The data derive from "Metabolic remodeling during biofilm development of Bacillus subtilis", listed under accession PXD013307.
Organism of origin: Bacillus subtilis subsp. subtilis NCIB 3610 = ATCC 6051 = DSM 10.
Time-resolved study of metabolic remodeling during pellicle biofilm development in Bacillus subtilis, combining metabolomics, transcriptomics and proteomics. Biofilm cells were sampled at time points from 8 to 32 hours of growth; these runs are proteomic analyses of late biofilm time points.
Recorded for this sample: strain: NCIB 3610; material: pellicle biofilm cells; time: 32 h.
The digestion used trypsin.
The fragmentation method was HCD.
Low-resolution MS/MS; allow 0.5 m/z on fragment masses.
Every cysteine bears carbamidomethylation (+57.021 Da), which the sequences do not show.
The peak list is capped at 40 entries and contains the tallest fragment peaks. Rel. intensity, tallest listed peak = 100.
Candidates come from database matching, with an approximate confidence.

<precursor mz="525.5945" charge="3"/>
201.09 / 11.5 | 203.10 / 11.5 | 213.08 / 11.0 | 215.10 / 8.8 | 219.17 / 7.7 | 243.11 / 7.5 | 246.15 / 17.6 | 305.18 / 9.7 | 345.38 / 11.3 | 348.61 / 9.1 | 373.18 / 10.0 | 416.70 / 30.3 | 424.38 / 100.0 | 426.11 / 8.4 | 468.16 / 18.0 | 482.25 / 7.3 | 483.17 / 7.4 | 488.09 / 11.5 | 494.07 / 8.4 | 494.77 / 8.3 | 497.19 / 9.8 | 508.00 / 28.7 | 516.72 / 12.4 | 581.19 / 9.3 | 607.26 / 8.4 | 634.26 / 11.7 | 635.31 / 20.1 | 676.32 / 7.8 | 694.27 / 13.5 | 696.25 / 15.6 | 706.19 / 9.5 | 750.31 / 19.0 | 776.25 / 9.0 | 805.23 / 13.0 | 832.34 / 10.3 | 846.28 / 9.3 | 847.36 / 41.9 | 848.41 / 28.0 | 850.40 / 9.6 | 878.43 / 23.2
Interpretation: ELVHEADEALYSAK
Confidence: probable
Modifications: none
Precursor error: -0.5 ppm
Explained intensity: 14%
Bond coverage: 4 of 13
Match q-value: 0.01
Source protein: Uncharacterized protein YtrP (ytrP, O34325)
Location: 552-565
Stretches of unproven order: E1-L2, V3-A9, S12-K14
Labelled peaks:
201.09	y2-17
215.10	a2
243.11	b2
305.18	y3
468.16	y4
581.19	y5
635.31	y6-17